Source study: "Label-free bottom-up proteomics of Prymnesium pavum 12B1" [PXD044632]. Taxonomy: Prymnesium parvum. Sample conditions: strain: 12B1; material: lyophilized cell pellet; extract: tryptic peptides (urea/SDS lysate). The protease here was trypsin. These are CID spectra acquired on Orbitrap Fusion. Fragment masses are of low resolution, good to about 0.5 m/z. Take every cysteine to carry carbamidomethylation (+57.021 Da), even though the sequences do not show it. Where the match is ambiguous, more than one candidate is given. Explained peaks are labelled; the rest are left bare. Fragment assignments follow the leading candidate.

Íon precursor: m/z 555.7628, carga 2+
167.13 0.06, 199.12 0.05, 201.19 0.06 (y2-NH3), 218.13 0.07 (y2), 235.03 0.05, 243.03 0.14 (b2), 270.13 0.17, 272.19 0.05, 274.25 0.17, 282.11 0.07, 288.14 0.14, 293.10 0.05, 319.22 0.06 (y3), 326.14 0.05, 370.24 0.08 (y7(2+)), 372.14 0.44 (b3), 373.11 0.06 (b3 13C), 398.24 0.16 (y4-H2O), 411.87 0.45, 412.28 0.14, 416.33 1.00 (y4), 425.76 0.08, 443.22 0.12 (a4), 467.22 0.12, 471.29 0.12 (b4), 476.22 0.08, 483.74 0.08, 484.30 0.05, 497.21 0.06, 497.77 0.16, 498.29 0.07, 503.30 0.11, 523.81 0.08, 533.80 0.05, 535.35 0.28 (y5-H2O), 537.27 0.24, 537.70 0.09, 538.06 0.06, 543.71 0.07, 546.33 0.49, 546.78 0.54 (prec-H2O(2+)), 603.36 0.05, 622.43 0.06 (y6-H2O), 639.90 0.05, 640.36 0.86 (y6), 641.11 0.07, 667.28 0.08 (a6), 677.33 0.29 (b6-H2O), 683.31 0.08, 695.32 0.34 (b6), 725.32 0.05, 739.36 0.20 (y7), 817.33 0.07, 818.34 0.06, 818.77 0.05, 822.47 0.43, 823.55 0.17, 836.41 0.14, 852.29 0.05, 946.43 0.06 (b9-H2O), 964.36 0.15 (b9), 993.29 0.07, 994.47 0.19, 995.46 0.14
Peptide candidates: {"(-17.03)-QMEVSHPTAK": "99%"}
Elemental formula: C47H75N13O16S
Calculated monoisotopic mass: 1109.5175 Da
Error: -5.8 ppm
Explained intensity: 51%
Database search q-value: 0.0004
Taxon: Prymnesium parvum
Precursor neutral mass: 1109.511 Da
Residues the ladder does not order: Q1-M2, S5-H6